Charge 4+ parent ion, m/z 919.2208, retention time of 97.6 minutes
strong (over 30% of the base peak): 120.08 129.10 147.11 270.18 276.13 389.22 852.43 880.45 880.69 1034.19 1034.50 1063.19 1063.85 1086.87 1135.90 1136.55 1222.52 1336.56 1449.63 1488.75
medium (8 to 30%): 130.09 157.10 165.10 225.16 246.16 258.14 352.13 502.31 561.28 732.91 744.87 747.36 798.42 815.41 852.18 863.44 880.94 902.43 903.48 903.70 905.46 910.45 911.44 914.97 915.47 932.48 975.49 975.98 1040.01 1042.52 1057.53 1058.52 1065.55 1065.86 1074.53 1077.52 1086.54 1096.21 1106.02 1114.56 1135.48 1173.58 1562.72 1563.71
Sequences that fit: {"GVLFASGQNLARHLMESPANEM(ox)TPTRFAEIIEK": "60%"}
Measured neutral mass: 3672.854 Da
Fragment annotation: 147.11 [y1] | 975.49 [y17 2+] | 1040.01 [y18 2+] | 1086.54 [y29 3+] | 157.10 [b2] | 270.18 [b3] | 732.91 [b14 2+] | 798.42 [b15 2+] | 130.09 [y1-NH3] | 258.14 [y2-H2O] | 129.10 [a2] | 120.08 [Imm-F] | 975.98 [y17 2+ 13C]

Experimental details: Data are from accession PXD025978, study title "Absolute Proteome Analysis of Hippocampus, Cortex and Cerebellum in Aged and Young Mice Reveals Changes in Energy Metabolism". The sample is from Mus musculus. Conditions of this sample: strain: C57BL/10J; extract: SDS lysate, MED FASP LysC and trypsin digest. Peptides were generated by digestion with trypsin. Fragmentation: HCD; instrument: Q Exactive HF.